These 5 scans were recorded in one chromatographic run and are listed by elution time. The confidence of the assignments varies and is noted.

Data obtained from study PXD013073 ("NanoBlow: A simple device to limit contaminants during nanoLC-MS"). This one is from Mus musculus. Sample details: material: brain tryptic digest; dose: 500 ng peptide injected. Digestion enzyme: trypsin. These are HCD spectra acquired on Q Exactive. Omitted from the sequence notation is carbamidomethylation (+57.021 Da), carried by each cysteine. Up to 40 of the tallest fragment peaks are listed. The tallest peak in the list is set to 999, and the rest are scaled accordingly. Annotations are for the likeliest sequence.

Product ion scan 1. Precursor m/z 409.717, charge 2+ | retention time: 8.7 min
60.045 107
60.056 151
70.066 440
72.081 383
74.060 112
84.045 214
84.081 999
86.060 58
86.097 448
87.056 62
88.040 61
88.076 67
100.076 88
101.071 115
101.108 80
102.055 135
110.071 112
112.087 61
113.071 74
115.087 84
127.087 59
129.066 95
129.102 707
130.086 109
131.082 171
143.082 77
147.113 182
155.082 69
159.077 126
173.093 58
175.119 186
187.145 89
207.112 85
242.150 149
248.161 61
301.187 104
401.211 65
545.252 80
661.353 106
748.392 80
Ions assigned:
- y1 +K, 147.113
- y1-H2O, 129.102
- y1-NH3, 130.086
- a1, 101.108
- prec-NH3²⁺, 401.211
- Imm-E-H2O, 84.045
- Imm-K-NH3, 84.081
- Imm-L/I, 86.097
- Imm-D, 88.040
- Imm-E, 102.055
Possible identities:
#1 KEDLEGK, uncertain

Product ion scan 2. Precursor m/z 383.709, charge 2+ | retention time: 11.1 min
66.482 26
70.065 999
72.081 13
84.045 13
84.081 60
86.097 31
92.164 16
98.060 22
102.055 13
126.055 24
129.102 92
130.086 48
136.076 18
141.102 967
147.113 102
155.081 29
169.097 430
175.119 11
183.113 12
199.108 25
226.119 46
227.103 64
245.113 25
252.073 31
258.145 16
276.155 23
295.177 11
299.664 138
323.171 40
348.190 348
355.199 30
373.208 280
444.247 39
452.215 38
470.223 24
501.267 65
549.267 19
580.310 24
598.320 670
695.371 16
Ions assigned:
- y1 +K, 147.113
- y2 +E, 276.155
- y3 +P, 373.208
- y4 +A, 444.247
- y5 +G, 501.267
- y6 +P, 598.320
- y6²⁺, 299.664
- y7 +P, 695.371
- y7²⁺, 348.190
- b2 +AP, 169.097
- b4 +PG, 323.171
- y1-H2O, 129.102
- y1-NH3, 130.086
- y2-H2O, 258.145
- y3-H2O, 355.199
- y6-H2O, 580.310
- a2, 141.102
- a4, 295.177
- int(PG), 155.081
- int(PE-CO), 199.108
- int(PGA), 226.119
- int(PE), 227.103
- int(PGAPE), 452.215
- int(PPGAPE), 549.267
- Imm-P, 70.065
- Imm-E-H2O, 84.045
- Imm-K-NH3, 84.081
- Imm-E, 102.055
Possible identities:
#1 APPGAPEK, secure
Elemental formula: C34H55N9O11
Monoisotopic mass: 765.4021 Da
Residues whose order the peaks leave open: none

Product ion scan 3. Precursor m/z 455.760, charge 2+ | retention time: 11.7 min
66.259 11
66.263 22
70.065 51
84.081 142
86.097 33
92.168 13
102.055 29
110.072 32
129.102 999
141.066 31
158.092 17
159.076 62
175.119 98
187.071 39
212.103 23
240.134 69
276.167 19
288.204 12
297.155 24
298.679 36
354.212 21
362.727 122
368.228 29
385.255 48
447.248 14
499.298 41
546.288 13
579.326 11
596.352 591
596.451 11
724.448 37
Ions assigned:
- y1 +R, 175.119
- y2 +L, 288.204
- y3 +P, 385.255
- y4 +N, 499.298
- y5 +P, 596.352
- y5²⁺, 298.679
- y6 +K, 724.448
- y6²⁺, 362.727
- b2 +GE, 187.071
- y1-NH3, 158.092
- y3-NH3, 368.228
- y5-NH3, 579.326
- y6-NH3²⁺, 354.212
- b3-H2O, 297.155
- a2, 159.076
- prec-NH3²⁺, 447.248
- int(PN), 212.103
- Imm-P, 70.065
- Imm-K-NH3, 84.081
- Imm-L/I, 86.097
- Imm-E, 102.055
Possible identities:
#1 GEKPNPLR, secure
Elemental formula: C39H67N13O12
Monoisotopic mass: 909.5032 Da
Residues whose order the peaks leave open: G1-E2

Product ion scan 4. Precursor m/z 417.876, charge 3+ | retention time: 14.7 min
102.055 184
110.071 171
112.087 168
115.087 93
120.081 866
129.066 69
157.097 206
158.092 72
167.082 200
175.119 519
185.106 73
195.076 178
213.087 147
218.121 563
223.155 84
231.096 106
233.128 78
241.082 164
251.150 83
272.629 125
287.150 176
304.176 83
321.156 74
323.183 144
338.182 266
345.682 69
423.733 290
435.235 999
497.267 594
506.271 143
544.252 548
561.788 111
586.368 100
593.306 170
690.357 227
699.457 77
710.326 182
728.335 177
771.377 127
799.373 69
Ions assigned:
- y1 +R, 175.119
- y2 +Y, 338.182
- y3 +P, 435.235
- y3²⁺, 218.121
- y4 +A, 506.271
- y5 +S, 593.306
- y6 +P, 690.357
- y6²⁺, 345.682
- y7²⁺ +R, 423.733
- y8²⁺ +F, 497.267
- y9²⁺ +E, 561.788
- y1-NH3, 158.092
- y2-NH3, 321.156
- b2-H2O, 241.082
- b4-H2O, 544.252
- b4-H2O²⁺, 272.629
- b6-H2O, 728.335
- b7-H2O, 799.373
- a1, 102.055
- a2, 231.096
- int(FR), 304.176
- Imm-R-NH3, 112.087
- Imm-F, 120.081
Possible identities:
#1 EEFRPSAPYR, secure
Elemental formula: C56H82N16O17
Monoisotopic mass: 1250.6044 Da
Residues whose order the peaks leave open: none

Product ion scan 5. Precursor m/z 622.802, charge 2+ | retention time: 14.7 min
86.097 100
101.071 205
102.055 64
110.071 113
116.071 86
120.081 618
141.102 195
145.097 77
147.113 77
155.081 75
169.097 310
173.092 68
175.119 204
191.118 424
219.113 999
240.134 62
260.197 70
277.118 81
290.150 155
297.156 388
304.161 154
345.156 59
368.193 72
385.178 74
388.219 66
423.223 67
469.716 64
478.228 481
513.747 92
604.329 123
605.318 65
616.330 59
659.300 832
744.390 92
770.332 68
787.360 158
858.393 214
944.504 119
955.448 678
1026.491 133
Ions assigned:
- y1 +R, 175.119
- y2 +E, 304.161
- y5 +PEE, 659.300
- y6 +Q, 787.360
- y7 +A, 858.393
- y8 +P, 955.448
- y8²⁺, 478.228
- y9 +A, 1026.491
- y9²⁺, 513.747
- b2 +FA, 219.113
- b3 +A, 290.150
- y6-NH3, 770.332
- y6-H2O²⁺, 385.178
- y8-NH3²⁺, 469.716
- a2, 191.118
- int(AP-CO), 141.102
- int(AP), 169.097
- int(AAP), 240.134
- int(PAQ), 297.156
- int(APAQ), 368.193
- Imm-Q, 101.071
- Imm-E, 102.055
- Imm-F, 120.081
Possible identities:
#1 FAAPAQPEEER, secure
Elemental formula: C54H81N15O19
Monoisotopic mass: 1243.5833 Da
Residues whose order the peaks leave open: F1-A2, P7-E9